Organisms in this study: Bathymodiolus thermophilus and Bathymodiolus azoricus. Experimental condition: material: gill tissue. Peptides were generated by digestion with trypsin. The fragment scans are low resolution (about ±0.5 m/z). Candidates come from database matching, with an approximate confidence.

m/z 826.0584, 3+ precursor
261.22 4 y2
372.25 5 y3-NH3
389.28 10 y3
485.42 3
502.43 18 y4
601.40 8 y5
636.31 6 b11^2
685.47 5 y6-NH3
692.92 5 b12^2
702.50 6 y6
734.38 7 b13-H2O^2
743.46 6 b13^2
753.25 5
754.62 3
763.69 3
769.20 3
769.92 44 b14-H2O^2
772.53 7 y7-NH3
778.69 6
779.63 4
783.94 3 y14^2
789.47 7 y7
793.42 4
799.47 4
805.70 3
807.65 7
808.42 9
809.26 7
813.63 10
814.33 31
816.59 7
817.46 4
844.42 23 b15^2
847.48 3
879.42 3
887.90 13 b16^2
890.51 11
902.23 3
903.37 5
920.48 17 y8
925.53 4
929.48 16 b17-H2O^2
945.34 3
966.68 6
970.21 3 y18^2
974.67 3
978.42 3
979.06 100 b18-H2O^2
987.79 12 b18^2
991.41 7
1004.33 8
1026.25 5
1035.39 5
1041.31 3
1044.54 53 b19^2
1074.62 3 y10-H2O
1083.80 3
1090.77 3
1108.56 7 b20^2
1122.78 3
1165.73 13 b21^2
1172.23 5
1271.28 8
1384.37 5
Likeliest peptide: YMGWTEAADM[Oxidation]VLTAMSTVIQNK
Conf.: 50%
Alternatives: YM[Oxidation]GWTEAADMVLTAMSTVIQNK (confidence 45%)
Observed mass: 2475.153 Da